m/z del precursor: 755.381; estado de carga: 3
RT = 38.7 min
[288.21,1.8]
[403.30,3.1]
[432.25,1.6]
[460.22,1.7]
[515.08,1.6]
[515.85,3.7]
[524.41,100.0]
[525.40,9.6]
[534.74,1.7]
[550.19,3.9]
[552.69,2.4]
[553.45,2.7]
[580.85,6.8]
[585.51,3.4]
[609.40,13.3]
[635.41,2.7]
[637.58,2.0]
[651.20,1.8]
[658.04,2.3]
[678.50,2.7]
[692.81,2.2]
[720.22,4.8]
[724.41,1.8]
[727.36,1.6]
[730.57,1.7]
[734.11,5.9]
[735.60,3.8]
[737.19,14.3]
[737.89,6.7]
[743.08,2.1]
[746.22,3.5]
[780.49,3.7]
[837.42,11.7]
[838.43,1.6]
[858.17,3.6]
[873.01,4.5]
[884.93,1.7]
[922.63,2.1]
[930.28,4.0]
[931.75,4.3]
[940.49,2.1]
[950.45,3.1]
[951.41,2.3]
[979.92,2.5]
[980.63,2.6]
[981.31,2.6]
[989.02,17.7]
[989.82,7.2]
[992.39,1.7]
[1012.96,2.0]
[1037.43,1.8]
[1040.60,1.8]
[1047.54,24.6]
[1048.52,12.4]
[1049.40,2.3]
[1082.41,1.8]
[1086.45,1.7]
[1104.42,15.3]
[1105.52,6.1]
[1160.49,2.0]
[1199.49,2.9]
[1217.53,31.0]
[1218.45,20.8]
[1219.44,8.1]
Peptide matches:
  GMVPVDDNYLIPIGETFVER 99%
PTMs: none | Calculated monoisotopic mass: 2263.1195 Da | Share of listed intensity explained: 67% | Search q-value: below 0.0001 | Observed mass: 2263.121 Da | Stretches of unproven order: G1-V3, V5-Y9, E15-T16, V18-R20
Labelled peaks:
403.30: y3+
524.41: y9++
550.19: y4+
552.69: b10++
580.85: y10++
609.40: b11++
637.58: y11++
658.04: b12++
743.08: b14++
780.49: y6+
837.42: y7+
838.43: y7+ isotope
940.49: y16++
950.45: y8+
951.41: y8+ isotope
989.02: y17++
1047.54: y9+
1048.52: y9+ isotope
1104.42: b10+
1105.52: b10+ isotope
1160.49: y10+
1217.53: b11+
1218.45: b11+ isotope

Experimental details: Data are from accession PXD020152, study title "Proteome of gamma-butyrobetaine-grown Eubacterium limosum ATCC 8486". Species: Eubacterium limosum. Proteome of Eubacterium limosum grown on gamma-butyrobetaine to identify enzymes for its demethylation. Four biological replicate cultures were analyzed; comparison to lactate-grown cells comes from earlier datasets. Conditions of this sample: strain: ATCC 8486; genome: CP019962.1; material: cells; treatment: gamma-butyrobetaine as growth substrate; dose: 50 mM; medium: defined anaerobic low salt medium. Cleavage enzyme: trypsin. Measured on Orbitrap Fusion. Fragment masses are of low resolution, good to about 0.5 m/z.